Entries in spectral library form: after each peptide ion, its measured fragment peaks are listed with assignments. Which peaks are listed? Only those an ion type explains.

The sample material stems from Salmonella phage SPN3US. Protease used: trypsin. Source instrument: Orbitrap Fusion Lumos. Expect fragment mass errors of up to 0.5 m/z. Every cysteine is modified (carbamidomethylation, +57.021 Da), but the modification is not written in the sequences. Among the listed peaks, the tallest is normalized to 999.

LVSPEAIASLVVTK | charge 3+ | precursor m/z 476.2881
129.2 326 y(1)-H2O
147.1 290 y(1)
185.2 999 a(2)
213.2 344 b(2)
248.2 474 y(2)
272.2 144 a(3)
300.2 290 b(3)
347.3 415 y(3)
446.3 442 y(4)
447.3 142 y(4) M+1
526.3 165 b(5)
559.4 226 y(5)
564.5 144 y(11)++
597.3 707 b(6)
598.3 305 b(6) M+1
646.4 699 y(6)
647.4 375 y(6) M+1
717.5 965 y(7)
718.5 483 y(7) M+1
ID confidence: very high, 99%

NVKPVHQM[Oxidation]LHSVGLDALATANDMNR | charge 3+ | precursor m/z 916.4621
110.1 282 immonium H
175.2 317 y(1)
186.2 999 a(2)
197.2 106 b(2)-NH3
214.2 359 b(2)
289.2 144 y(2)
325.2 145 y(5)++ or b(3)-NH3
403.2 258 y(3)-NH3
420.2 379 y(3)
439.3 104 b(4)
600.9 173 b(10)++
649.3 162 y(5)
685.1 175 b(12)-H2O++
713.7 110 b(13)-H2O++
720.4 263 y(6)
803.5 118 b(7)
821.4 441 y(7)
822.3 148 y(7) M+1
836.6 224 b(15)++
892.4 659 y(8)
893.4 262 y(8) M+1
928.7 157 b(17)++
1005.5 221 y(9)
1006.3 171 y(9) M+1
1076.5 322 y(10)
1077.4 167 y(10) M+1
1191.5 175 y(11)
1203.7 202 y(22)++
1361.6 145 y(13)
ID confidence: very high, 99%

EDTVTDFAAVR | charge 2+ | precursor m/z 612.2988
157.2 28 y(1)-H2O
175.2 105 y(1)
217.2 64 a(2)
227.1 91 b(2)-H2O
245.2 150 b(2)
274.3 54 y(2)
282.2 45 y(5)++
328.2 242 y(3)-NH3 or b(3)-H2O
345.3 84 y(3)
346.2 134 b(3)
381.3 164 y(7)-H2O++
399.2 132 y(4)-NH3
416.3 152 y(4)
427.3 89 b(4)-H2O
528.3 62 b(5)-H2O
546.3 29 b(5)
563.4 321 y(5)
678.4 303 y(6)
679.3 30 y(6) M+1
761.4 30 y(7)-H2O
779.5 999 y(7)
780.4 98 y(7) M+1
878.5 180 y(8)
979.6 121 y(9)
ID confidence: very high, 99%

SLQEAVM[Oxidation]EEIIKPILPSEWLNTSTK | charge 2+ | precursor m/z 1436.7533
201.2 223 b(2)
329.3 541 b(3)
335.2 343 y(3)
436.2 761 y(4)
440.1 277 b(4)-H2O
458.1 441 b(4)
529.3 903 b(5)
530.3 308 b(5) M+1
550.3 999 y(5)
600.3 243 a(6)
610.4 426 b(6)-H2O
628.3 765 b(6)
663.4 621 y(6)
849.3 392 y(7)
1033.4 532 b(9)
1065.5 256 y(9)
1146.5 349 b(10)
1147.4 232 b(10) M+1
1162.5 640 y(10)
1485.7 604 y(13)
1486.7 451 y(13) M+1
ID confidence: very high, 99%

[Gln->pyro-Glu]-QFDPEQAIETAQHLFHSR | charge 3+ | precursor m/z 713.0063
120.1 813 immonium F
157.2 999 y(1)-H2O
175.2 497 y(1)
231.3 338 a(2)
374.3 311 b(3)
454.2 370 b(4)-NH3
546.3 709 y(4)
547.2 298 y(4) M+1
548.9 440 y(9)++
613.5 486 y(10)++
659.4 423 y(5)
670.0 617 y(11)++
705.5 844 y(12)++
769.4 519 y(13)++
796.4 312 y(6) or b(14)++
833.8 331 y(14)++
882.5 292 y(15)++
995.5 707 y(8)
ID confidence: very high, 99%